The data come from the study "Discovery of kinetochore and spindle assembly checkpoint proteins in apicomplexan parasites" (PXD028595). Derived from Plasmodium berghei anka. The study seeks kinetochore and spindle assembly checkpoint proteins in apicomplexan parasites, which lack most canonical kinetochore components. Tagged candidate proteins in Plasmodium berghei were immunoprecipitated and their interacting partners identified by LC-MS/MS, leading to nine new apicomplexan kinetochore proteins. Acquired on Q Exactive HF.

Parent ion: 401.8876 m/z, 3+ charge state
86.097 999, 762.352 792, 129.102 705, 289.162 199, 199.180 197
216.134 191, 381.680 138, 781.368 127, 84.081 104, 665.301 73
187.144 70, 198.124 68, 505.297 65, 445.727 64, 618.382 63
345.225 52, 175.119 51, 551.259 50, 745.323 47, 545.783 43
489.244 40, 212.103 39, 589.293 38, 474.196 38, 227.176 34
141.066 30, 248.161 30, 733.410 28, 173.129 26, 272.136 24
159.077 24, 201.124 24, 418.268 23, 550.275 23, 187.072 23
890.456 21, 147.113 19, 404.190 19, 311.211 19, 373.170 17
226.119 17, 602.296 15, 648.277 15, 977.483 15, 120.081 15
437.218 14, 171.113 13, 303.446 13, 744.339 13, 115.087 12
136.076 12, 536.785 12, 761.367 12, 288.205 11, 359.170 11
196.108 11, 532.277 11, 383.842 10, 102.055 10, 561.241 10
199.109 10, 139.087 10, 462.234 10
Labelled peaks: 175.119 y1 +R | 289.162 y2 +N | 404.190 y3 +N[+0.9840] | 551.259 y4 +F | 665.301 y5 +N | 762.352 y6 +P | 381.680 y6++ | 890.456 y7 +K | 445.727 y7++ | 977.483 y8 +S | 489.244 y8++ | 545.783 y9++ +L | 227.176 b2 +IL | 272.136 y2-NH3 | 648.277 y5-NH3 | 745.323 y6-NH3 | 373.170 y6-NH3++ | 437.218 y7-NH3++ | 536.785 y9-H2O++ | 199.180 a2 | 173.129 int LS-CO | 198.124 int SK-H2O | 201.124 int LS | 212.103 int PN | 216.134 int SK | 359.170 int PNF | 474.196 int PNFN[+0.9840] | 84.081 immonium K-NH3 | 86.097 immonium L/I | 120.081 immonium F
Possible sequences:
- ILSKPNFN[+0.9840]NR, very strong
Share of listed intensity explained: 69%; Backbone bonds with an ion: 9 of 9; Neutral mass: 1202.641 Da; Residues whose order the peaks leave open: none